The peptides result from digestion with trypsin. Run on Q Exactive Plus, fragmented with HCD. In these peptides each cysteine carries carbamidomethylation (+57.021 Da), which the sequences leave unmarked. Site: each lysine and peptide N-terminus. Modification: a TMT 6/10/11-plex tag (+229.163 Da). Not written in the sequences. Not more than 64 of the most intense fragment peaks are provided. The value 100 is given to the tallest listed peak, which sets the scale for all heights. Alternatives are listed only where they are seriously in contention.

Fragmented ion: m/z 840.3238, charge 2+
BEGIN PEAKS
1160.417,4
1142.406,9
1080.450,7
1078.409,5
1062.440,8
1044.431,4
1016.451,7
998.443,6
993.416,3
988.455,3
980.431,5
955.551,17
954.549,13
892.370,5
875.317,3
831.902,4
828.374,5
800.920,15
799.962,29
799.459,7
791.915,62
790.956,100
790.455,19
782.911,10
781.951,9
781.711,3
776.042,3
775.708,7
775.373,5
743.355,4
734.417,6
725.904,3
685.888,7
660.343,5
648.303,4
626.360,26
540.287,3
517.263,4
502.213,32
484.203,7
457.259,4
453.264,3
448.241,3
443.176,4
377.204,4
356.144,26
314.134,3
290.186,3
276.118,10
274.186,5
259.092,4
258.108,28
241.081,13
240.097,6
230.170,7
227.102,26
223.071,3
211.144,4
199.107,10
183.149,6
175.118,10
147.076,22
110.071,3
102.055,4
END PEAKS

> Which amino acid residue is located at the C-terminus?
Glutamine [Q].

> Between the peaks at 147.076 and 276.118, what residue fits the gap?
Measured gap 129.042 versus residue mass 129.043: a match to glutamate (E).

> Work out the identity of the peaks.
y1 +Q = 147.076, y2 +E = 276.118, y4 +PE = 502.213, b1 +M(ox) = 377.204, b2 +A = 448.241, b5 +S(ph)ME = 875.317, y2-H2O = 258.108, y2-NH3 = 259.092, y4-H2O = 484.203, b3-H3PO4 = 517.263, b4-H3PO4 = 648.303, b6-H3PO4 = 892.370, b7-H3PO4 = 993.416, b8-H3PO4 = 1080.450, b8-H2O = 1160.417, SPE internal = 314.134, PEE internal = 356.144, SPEE internal = 443.176, imm. E = 102.055, intact tag = 230.170

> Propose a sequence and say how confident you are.
M(ox)AS(ph)MEDTSPEEQ (prob. 98%)

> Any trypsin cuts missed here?
It has none.

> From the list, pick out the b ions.
b1, b2 and b5.